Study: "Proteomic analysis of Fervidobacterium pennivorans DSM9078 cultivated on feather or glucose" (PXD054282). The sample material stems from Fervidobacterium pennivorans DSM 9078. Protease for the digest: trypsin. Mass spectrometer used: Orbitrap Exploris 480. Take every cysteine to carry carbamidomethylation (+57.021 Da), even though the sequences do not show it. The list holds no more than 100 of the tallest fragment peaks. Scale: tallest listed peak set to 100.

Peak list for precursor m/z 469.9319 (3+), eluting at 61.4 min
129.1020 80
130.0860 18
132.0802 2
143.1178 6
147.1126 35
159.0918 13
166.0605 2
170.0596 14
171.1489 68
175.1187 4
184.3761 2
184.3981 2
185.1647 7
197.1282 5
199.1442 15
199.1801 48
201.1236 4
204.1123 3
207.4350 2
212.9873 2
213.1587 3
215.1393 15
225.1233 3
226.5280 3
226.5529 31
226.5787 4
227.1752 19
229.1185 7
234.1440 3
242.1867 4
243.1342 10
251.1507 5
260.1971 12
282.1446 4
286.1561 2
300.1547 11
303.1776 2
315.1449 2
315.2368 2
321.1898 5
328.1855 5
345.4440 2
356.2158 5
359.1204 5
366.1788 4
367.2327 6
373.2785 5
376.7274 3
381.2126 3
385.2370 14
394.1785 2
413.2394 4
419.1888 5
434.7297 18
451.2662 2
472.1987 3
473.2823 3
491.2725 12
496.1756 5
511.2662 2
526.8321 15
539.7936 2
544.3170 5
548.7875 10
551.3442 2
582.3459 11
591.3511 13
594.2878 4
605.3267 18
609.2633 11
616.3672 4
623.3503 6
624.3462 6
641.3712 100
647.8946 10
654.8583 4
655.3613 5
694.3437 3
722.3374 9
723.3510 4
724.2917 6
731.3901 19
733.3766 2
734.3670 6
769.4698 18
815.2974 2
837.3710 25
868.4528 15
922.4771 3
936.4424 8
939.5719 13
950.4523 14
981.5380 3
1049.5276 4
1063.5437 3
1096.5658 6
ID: VVLDLHDQDIIK (99%)
Mods: none; Calculated mass: 1406.7769 Da; Precursor error: -2.2 ppm; Bonds covered: 10 of 11; Precursor neutral mass: 1406.774 Da
Peak assignments: 129.10 (y1-18) | 130.09 (y1-17) | 147.11 (y1) | 171.15 (a2) | 199.14 (b2) | 242.19 (y2-18) | 260.20 (y2) | 328.19 (internal VLD) | 359.12 (internal DQD) | 366.18 (internal DLH) | 373.28 (y3) | 434.73 (y7^2) | 491.27 (y8^2) | 496.18 (internal HDQD) | 548.79 (y9^2) | 605.33 (y10^2) | 616.37 (y5) | 654.86 (y11^2) | 655.36 (y11^2+i) | 731.39 (y6) | 868.45 (y7) | 981.54 (y8) | 1096.57 (y9)
Probably co-isolated: LLEIGIKPAGLGAR [z=3] - 175.12 (y1) | 227.18 (b2) | 303.18 (y3) | 356.22 (b3) | 473.28 (y5) | 544.32 (y6) | 641.37 (y7) | 769.47 (y8) | 939.57 (y10)